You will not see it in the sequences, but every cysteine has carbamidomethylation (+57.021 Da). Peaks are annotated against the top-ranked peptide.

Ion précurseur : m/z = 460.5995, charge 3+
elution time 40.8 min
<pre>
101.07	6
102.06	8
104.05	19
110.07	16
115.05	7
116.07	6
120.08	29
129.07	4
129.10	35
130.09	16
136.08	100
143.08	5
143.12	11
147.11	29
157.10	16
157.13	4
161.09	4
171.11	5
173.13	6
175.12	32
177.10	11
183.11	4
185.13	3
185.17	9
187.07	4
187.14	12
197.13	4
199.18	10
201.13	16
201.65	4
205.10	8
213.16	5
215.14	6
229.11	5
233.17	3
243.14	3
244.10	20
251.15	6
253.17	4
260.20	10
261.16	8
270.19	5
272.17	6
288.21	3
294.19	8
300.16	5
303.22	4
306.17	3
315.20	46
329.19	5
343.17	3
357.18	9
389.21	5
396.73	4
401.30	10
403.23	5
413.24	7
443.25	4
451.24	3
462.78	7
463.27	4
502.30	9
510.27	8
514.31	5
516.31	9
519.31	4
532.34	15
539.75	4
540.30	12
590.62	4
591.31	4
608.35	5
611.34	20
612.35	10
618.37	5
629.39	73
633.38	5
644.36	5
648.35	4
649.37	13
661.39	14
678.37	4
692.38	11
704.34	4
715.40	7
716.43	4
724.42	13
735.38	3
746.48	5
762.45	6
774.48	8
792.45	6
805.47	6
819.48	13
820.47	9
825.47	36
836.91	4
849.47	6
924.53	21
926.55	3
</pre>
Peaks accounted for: 175.12 y(1); 403.23 y(3); 540.30 y(4); 611.34 y(5); 306.17 y(5)(2+); 724.42 y(6); 825.47 y(7); 413.24 y(7)(2+); 924.53 y(8); 462.78 y(8)(2+); 519.31 y(9)(2+); 612.35 y(11)(2+); 157.10 b(2); 343.17 b(4); 129.10 a(2); 244.10 internal GGE; 300.16 internal GEI; 102.06 immonium E; 110.07 immonium H
Ranked matches:
1. VGGEIVTIAHLDR, 99%
Mods: none
Precursor mass error: +14.3 ppm
Intensity explained: 26%
Bonds covered: 9 of 12
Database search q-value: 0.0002
From protein: Coatomer subunit beta' (COPB2, P35606)
Position in protein: 547-559
Taxon: Homo sapiens

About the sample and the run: Sample source (organism): Homo sapiens. Sample details: strain: HK-2; material: cells. The proteins had been digested by trypsin. Instrument = Q Exactive; fragmentation = HCD.